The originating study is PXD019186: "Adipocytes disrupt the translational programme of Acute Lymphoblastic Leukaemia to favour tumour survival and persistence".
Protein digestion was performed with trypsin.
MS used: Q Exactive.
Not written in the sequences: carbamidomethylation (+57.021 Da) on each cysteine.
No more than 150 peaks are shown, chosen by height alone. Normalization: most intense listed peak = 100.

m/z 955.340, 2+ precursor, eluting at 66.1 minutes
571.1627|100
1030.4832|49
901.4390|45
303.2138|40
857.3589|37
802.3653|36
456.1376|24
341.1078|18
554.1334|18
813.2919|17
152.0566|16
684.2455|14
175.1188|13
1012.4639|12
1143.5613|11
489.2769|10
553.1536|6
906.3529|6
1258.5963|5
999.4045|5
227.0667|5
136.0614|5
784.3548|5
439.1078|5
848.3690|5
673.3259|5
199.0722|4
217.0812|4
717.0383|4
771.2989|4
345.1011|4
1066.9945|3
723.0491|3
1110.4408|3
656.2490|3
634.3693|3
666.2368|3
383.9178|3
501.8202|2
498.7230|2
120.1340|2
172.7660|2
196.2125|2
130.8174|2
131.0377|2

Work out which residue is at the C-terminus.
Arginine, R.

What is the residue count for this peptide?
Peptide length = 15 residues.

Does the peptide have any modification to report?
Yes (acetylation on the N-terminus, phosphorylation on S1 and phosphorylation on S10).

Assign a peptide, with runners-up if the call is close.
1. (ac)-S(ph)DNDDIEVES(ph)DADKR (high, 99%)

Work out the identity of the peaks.
- 175.1188: y1
- 227.0667: b2-H3PO4
- 303.2138: y2
- 341.1078: b3-H3PO4
- 345.1011: int(DND)
- 456.1376: b4-H3PO4
- 489.2769: y4
- 571.1627: b5-H3PO4
- 673.3259: y6-H3PO4
- 684.2455: b6-H3PO4
- 771.2989: y6
- 802.3653: y7-H3PO4
- 813.2919: b7-H3PO4
- 901.4390: y8-H3PO4
- 906.3529: precursor-H3PO4 2+
- 999.4045: y8
- 1030.4832: y9-H3PO4
- 1110.4408: y9-H2O
- 1143.5613: y10-H3PO4
- 1258.5963: y11-H3PO4

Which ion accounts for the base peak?
The peak at m/z 571.1627 is the ion b5-H3PO4, which here means the first 5 residues (SDNDD), charge 1+ after loss of phosphoric acid.

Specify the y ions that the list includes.
y1, y2, y4, y6 and y8.